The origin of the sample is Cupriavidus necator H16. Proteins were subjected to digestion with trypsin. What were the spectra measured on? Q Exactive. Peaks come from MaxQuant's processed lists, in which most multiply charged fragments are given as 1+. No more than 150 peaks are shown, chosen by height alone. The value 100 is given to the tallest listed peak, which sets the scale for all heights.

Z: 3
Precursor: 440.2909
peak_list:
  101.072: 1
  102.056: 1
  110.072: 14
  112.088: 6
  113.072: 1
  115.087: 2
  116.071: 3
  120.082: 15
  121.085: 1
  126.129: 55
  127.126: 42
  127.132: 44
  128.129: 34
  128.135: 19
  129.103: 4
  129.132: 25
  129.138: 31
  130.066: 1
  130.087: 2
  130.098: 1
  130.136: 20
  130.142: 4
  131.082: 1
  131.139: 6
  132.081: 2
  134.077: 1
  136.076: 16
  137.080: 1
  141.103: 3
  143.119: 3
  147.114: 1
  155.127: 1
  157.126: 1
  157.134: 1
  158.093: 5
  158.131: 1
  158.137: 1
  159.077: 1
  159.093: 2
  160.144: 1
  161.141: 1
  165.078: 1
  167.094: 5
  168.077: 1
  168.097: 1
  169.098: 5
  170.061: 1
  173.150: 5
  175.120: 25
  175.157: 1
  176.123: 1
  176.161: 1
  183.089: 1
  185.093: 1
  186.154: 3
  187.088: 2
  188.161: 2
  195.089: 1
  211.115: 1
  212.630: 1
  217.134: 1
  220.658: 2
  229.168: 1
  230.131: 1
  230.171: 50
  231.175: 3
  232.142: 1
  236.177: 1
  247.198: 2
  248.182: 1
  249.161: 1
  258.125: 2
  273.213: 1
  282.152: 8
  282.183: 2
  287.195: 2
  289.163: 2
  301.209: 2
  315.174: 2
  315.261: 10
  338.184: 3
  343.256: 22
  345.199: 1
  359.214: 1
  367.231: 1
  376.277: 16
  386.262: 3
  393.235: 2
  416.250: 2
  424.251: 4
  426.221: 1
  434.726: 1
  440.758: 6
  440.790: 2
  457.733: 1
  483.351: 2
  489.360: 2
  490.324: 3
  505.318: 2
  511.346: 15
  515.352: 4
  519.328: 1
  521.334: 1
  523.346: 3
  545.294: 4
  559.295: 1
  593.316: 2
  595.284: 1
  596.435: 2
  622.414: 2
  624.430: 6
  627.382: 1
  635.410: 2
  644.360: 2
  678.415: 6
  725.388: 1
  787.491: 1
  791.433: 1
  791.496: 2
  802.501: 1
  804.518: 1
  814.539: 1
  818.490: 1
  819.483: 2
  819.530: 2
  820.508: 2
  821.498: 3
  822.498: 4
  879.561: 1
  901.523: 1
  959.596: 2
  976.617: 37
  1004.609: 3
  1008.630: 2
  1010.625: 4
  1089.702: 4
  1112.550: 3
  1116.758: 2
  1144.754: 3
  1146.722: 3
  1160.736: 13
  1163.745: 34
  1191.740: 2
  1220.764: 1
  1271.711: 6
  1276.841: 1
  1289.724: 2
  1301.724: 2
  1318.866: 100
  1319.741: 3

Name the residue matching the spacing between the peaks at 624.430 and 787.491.
Measured gap 163.061 versus residue mass 163.063: a match to tyrosine (Y).

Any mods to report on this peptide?
The answer is yes: a TMT 6/10/11-plex tag on the N-terminus and a TMT 6/10/11-plex tag on K6.

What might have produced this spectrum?
(tmt)-LPALYK(tmt)R
ID confidence: 0.90

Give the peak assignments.
  1318.866 precursor
  126.129 tag reporter
  230.171 cleaved tag
  127.132 tag reporter
  127.126 tag reporter
  976.617 y6
  128.129 tag reporter
  129.138 tag reporter
  175.120 y1
  129.132 tag reporter
  343.256 b1
  130.136 tag reporter
  128.135 tag reporter
  136.076 immonium Y
  511.346 b3
  315.261 a1
  624.430 b4
  112.088 immonium R-17
  131.139 tag reporter
  678.415 y3-17
  158.093 y1-17
  130.142 tag reporter
  515.352 y2-17
  1144.754 b6
  231.175 cleaved tag iso1
  483.351 a3
  1116.758 a6
  959.596 y6-17
  282.183 internal PAL
  596.435 a4
  791.496 y4-17
  802.501 internal PALYK(tmt)
  176.123 y1 iso1
  879.561 y5
  787.491 b5
  137.080 immonium Y iso1

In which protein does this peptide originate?
ABC transporter substrate-binding protein (H16_A3688, Q0K5H6), residues 274 to 280.